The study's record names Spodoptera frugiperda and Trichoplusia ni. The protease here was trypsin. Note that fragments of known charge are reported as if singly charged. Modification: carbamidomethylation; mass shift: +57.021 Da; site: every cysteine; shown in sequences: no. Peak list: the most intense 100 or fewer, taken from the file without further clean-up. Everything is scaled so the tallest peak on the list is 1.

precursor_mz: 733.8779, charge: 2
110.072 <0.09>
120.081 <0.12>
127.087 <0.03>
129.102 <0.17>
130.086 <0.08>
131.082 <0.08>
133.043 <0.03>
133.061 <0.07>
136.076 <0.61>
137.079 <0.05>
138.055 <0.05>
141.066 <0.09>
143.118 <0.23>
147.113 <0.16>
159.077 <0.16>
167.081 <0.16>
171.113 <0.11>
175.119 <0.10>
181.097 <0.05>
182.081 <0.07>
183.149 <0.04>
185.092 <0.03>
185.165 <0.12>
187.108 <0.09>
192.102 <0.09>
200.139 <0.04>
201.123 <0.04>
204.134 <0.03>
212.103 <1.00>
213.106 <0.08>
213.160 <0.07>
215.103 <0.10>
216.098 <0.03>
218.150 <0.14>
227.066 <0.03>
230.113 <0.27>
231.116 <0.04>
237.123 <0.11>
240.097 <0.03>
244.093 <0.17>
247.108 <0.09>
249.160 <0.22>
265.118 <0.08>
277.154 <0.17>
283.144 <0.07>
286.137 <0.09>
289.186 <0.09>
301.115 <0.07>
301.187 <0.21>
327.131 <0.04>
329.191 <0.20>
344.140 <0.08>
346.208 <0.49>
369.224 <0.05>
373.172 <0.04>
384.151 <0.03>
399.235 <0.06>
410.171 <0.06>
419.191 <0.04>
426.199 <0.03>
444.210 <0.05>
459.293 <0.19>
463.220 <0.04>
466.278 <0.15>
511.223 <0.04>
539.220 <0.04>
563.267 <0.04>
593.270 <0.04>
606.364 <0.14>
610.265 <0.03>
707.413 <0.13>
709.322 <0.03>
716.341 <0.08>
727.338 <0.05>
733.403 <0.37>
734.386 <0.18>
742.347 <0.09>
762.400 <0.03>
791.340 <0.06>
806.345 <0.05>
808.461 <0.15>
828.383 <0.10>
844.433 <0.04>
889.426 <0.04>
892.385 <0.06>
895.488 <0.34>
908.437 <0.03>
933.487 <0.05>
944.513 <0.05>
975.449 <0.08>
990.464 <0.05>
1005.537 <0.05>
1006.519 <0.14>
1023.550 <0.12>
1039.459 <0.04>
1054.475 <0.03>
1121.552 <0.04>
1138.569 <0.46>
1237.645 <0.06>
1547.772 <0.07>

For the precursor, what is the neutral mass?
The calculation (m/z − 1.00728) × 2 returns 1465.741 Da.

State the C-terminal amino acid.
That is lysine (K).

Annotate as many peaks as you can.
y1 +K 147.113, y2 +A 218.150, y3 +A 289.186, y4 +G 346.208, y5 +I 459.293, y6 +F 606.364, y7 +T 707.413, y8 +T 808.461, y9 +S 895.488, y10 +Q 1023.550, y11 +D 1138.569, y12 +V 1237.645, b2 +AS 159.077, b3 +A 230.113, b5 +VD 444.210, b11 1121.552, y1-H2O 129.102, y1-NH3 130.086, y2-H2O 200.139, y2-NH3 201.123, y10-H2O 1005.537, y10-NH3 1006.519, b2-H2O 141.066, b3-H2O 212.103, b5-H2O 426.199, b10-H2O 990.464, a2 131.082, int AV-CO 143.118, int AV 171.113, int VD-CO 187.108, int VD 215.103, int QS 216.098, int DQ 244.093, int AVD 286.137, int SAVD 373.172, F immonium 120.081, b3-H2O isotope 213.106, b3 isotope 231.116

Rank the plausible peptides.
* ASAVDQSTTFIGAAK | very high